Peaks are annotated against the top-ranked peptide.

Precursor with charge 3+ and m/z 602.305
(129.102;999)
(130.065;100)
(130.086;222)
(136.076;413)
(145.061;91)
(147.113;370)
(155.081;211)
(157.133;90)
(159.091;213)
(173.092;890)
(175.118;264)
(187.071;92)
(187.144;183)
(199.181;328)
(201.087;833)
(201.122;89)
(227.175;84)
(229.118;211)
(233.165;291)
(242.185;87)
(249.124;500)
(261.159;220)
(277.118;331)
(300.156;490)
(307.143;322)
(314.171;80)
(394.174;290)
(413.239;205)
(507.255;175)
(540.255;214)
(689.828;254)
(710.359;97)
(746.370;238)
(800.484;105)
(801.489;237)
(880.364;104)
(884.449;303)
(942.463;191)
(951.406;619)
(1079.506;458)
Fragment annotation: 147.113: y1 +K; 307.143: y2 +C(+57.02); 394.174: y3 +S; 507.255: y4 +L; 880.364: y7 +DEE; 951.406: y8 +A; 1079.506: y9 +K; 540.255: y9++; 689.828: y12++ +DAI; 746.370: y13++ +I; 201.087: b2 +AE; 314.171: b3 +I; 129.102: y1-H2O; 130.086: y1-NH3; 173.092: a2; 187.071: internal DA; 199.181: internal II-CO; 201.122: internal LS; 227.175: internal II; 229.118: internal ID; 242.185: internal IK; 300.156: internal IDA; 413.239: internal IIDA
Likeliest peptide: AEIIDAIKADEELSC(+57.02)K
Reliability: very strong
Calculated monoisotopic mass: 1803.8924 Da
Backbone bonds with an ion: 10 of 15
From protein: EF-hand domain-containing protein (DPMN_067769, A0A9D3YXX2)
Protein positions: 182-197
Taxon: Dreissena polymorpha

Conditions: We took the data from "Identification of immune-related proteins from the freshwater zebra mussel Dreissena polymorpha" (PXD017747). The sample material stems from Dreissena polymorpha. Protease: trypsin. The data come from Q Exactive HF.